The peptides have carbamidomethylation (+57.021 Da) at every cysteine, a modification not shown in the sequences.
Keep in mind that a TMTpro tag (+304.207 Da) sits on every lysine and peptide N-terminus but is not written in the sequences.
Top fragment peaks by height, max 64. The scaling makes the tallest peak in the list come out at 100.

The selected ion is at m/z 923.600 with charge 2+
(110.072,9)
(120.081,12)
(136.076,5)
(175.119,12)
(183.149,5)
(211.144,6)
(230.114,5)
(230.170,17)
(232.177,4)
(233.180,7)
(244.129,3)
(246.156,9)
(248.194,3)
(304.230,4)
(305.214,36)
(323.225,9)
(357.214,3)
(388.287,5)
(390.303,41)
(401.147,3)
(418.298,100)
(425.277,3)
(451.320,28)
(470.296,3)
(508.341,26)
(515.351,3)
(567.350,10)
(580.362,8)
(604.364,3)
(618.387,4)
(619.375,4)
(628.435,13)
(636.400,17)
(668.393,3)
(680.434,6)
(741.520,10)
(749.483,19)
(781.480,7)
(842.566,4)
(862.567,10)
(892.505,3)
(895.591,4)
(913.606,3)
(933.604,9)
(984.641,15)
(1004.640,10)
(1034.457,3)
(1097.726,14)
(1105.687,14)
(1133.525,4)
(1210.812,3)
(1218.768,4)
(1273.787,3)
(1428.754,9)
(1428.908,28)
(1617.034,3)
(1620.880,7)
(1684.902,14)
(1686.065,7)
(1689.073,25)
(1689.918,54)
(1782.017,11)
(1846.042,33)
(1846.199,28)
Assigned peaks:
451.320: y1 +K
508.341: y2 +G
636.400: y3 +Q
749.483: y4 +I
862.567: y5 +L
933.604: y6 +A
1004.640: y7 +A
1105.687: y8 +T
1218.768: y9 +I
1428.908: y11 +PL
418.298: b1 +L
515.351: b2 +P
628.435: b3 +L
741.520: b4 +I
842.566: b5 +T
913.606: b6 +A
984.641: b7 +A
1097.726: b8 +L
1210.812: b9 +I
618.387: y3-H2O
619.375: y3-NH3
895.591: b6-H2O
390.303: a1
1846.199: p
183.149: PL-CO internal
211.144: PL internal
244.129: TAA internal
357.214: ITAA internal
425.277: PLIT internal
567.350: PLITAA internal
305.214: whole tag
Plausible peptides:
#1 LPLITAALIQGK - very strong, 99%
Molecular formula: C74[13C]14H154N16[15N]4O21; Monoisotopic mass: 1845.1949 Da; Share of listed intensity explained: 61%; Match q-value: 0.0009; Source protein: Ethylmalonyl-CoA decarboxylase (ECHDC1, A0A9F5J073); Residues: 146-157; Taxon: Python bivittatus

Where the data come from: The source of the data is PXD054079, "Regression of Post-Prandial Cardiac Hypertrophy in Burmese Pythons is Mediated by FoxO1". Species sampled: Python bivittatus. Sample details: material: heart ventricle tissue; mixed: pooled feeding timepoints (TMT multiplex). Protease for the digest: trypsin. Acquisition was done on Q Exactive HF-X. Multiply charged fragments may be listed at their singly charged m/z, since the data were charge-deconvoluted.